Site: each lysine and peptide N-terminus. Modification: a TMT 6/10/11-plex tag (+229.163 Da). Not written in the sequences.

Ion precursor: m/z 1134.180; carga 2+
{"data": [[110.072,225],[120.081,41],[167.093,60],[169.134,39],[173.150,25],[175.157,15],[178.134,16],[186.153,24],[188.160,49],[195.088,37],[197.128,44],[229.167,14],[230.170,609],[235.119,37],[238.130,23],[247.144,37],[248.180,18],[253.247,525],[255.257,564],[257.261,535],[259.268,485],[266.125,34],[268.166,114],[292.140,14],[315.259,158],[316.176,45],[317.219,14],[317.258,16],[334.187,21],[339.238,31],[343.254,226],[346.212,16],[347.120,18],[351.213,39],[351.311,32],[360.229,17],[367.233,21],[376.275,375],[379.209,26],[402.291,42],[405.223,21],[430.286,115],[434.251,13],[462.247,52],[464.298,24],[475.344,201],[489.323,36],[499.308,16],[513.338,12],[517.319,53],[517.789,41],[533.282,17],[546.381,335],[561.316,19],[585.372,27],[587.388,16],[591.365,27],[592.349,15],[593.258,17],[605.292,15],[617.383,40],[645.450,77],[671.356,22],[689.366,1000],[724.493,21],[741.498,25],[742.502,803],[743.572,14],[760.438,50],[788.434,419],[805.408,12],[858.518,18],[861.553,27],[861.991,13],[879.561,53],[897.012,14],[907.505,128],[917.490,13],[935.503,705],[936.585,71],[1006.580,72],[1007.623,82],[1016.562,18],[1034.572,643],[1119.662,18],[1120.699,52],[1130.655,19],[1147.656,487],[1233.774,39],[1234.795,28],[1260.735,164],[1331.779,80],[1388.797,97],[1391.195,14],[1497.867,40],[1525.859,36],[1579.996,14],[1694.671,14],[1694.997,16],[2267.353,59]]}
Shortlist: {"LSSGDVFVILAGHPVAVK": 0.99}
Modifications: only the fixed ones
Calculated monoisotopic mass: 2266.3455 Da
Share of listed intensity explained: 73%
Cleavages seen: 16 of 17
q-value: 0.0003
Protein match: Cupin type-1 domain-containing protein (KIW84_055578, A0A9D4WW22)
Residues: 359-376
Taxon: Pisum sativum
Fragment ions:
ion	m/z
H immonium	110.072
F immonium	120.081
internal GH-CO	167.093
internal PV-CO	169.134
internal GH	195.088
internal PV	197.128
whole tag	230.170
internal HP	235.119
internal VF	247.144
internal AGH	266.125
internal PVA	268.166
internal GHP	292.140
a1	315.259
internal HPV	334.187
b1	343.254
internal VFV	346.212
internal SSGD	347.120
internal FVI	360.229
internal PVAV	367.233
y1	376.275
internal LAGH	379.209
a2	402.291
internal HPVA	405.223
b2	430.286
y2	475.344
a3	489.323
b3-H2O	499.308
b3	517.319
y3	546.381
y4	645.450
b5-H2O	671.356
b5	689.366
y5	742.502
a6	760.438
b6	788.434
y6	879.561
b16++	897.012
a7	907.505
b7-H2O	917.490
b7	935.503
y7	936.585
a8	1006.580
y8	1007.623
b8-H2O	1016.562
b8	1034.572
a9	1119.662
y9	1120.699
b9	1147.656
b10	1260.735
b11	1331.779
b12	1388.797
a13	1497.867
b13	1525.859
p	2267.353

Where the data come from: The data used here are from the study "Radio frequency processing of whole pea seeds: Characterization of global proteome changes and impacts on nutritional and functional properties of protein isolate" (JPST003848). The material is from Lathyrus oleraceus subsp. oleraceus. The sample: material: seed protein isolate. Proteolysis: trypsin. The experiment used Q Exactive as its mass spectrometer.